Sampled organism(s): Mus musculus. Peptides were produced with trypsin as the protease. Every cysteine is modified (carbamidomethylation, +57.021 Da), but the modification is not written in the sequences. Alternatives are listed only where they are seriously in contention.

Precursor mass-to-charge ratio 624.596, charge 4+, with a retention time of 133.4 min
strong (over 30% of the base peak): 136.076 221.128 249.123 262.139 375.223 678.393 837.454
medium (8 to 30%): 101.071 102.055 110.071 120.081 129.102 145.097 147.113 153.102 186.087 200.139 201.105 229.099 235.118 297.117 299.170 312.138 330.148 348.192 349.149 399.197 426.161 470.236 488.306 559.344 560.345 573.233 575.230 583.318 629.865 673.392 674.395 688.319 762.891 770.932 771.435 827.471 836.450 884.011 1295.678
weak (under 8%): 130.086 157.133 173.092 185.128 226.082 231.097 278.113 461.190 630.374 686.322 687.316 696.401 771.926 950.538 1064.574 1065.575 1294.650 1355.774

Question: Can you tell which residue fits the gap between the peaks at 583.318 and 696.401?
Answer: A residue mass of 113.084, that of leucine or isoleucine (L/I), matches the observed gap of 113.083.

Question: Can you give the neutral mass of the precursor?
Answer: Applying (m/z − 1.00728) × 4 yields 2494.355 Da.

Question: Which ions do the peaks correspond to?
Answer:
ion	m/z
y1	147.113
y2	262.139
y3	399.197
y4	470.236
y5	583.318
y6	696.401
y11++	629.865
y12	1355.774
y12++	678.393
y14++	770.932
y15++	827.471
y16++	884.011
y1-H2O	129.102
y1-NH3	130.086
b3-H2O	297.117
b4-H2O	426.161
a1	102.055
internal LNA	299.170
imm. Q	101.071
imm. H	110.071
y14++ isotope	771.435

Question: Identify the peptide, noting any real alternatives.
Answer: EGQELTALLNAPHIQALLLAHDK
Confidence: 99%
Probably co-isolated: TFVPMTENIYNAIIDK (3+, m/z 623.65): b2 249.123, b3 348.192, y3 375.223, y4 488.306, y5 559.344, y7 836.450